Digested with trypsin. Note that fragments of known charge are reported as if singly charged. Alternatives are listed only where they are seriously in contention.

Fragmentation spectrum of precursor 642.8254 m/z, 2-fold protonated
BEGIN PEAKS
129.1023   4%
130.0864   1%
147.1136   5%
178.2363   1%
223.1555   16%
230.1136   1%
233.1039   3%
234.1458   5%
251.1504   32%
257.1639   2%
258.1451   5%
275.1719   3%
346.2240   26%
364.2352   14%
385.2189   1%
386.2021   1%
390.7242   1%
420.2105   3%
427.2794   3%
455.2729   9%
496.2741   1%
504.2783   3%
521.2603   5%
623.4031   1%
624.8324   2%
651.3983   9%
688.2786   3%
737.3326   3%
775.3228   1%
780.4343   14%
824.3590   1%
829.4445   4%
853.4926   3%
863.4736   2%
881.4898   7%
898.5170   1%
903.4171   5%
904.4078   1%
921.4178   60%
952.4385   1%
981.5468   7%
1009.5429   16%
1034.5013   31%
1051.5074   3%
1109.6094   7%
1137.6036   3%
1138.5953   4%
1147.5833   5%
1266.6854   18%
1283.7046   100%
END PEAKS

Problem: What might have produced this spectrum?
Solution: HLIPSSQ[Deamidated]TGESK 0.95

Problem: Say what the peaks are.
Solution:
m/z 129.10: y1-H2O
m/z 130.09: y1-NH3
m/z 147.11: y1
m/z 223.16: a2
m/z 234.15: y2
m/z 251.15: b2
m/z 346.22: b3-H2O
m/z 364.24: b3
m/z 420.21: y4
m/z 521.26: y5
m/z 737.33: y7
m/z 824.36: y8
m/z 903.42: y9-H2O
m/z 921.42: y9
m/z 1034.50: y10
m/z 1051.51: b10
m/z 1147.58: y11

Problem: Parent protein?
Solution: 14-3-3 protein epsilon (LOC118274546, A0A2H1VA22, Spodoptera frugiperda), residues 110 to 121 (shared; other genes: 2).